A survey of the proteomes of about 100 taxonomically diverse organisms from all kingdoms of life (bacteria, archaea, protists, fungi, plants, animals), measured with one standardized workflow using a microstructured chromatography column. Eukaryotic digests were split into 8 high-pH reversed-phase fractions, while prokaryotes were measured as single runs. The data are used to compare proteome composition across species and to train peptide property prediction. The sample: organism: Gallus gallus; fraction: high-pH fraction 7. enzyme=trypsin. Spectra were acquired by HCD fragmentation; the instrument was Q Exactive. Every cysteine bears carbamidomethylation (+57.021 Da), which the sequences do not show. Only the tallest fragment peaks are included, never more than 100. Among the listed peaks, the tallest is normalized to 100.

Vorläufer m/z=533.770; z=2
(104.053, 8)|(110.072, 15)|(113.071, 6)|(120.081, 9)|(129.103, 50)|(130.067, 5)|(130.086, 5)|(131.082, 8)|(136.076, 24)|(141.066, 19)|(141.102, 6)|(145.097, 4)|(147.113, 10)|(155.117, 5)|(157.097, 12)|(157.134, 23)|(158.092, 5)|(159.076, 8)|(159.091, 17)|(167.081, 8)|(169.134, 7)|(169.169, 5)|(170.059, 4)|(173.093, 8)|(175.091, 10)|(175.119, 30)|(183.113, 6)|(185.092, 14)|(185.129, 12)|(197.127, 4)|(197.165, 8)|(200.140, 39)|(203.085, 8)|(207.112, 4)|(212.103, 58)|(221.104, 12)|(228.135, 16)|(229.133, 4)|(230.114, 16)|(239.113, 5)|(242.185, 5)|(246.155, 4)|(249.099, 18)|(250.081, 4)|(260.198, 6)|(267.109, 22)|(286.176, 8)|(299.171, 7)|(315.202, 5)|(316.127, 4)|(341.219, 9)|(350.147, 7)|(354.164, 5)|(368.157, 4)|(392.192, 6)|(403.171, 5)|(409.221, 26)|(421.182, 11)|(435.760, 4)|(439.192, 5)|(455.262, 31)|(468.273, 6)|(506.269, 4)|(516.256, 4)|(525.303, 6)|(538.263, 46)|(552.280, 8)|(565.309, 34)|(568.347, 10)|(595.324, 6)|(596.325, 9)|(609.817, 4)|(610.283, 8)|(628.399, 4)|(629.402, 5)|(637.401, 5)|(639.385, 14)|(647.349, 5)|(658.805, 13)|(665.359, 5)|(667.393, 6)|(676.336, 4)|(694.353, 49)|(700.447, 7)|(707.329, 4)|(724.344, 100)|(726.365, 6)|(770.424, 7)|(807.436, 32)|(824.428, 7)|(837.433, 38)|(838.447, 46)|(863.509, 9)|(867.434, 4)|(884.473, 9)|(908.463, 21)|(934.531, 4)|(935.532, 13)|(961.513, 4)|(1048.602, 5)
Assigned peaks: 175.119 = y1 +R, 409.221 = y3 +AY, 538.263 = y4 +E, 724.344 = y5 +W, 837.433 = y6 +L, 908.463 = y7 +A, 159.076 = b2 +GT, 230.114 = b3 +A, 158.092 = y1-NH3, 392.192 = y3-NH3, 354.164 = y5-NH3²⁺, 141.066 = b2-H2O, 212.103 = b3-H2O, 131.082 = a2, 286.176 = internal-TAL, 136.076 = Imm-Y, 159.091 = Imm-W
Top candidate: GTALWEAYR (0.99)
Mods: none | Backbone bonds with an ion: 6 of 8 | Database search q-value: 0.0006 | Residues whose order the peaks leave open: G1-T2, A7-Y8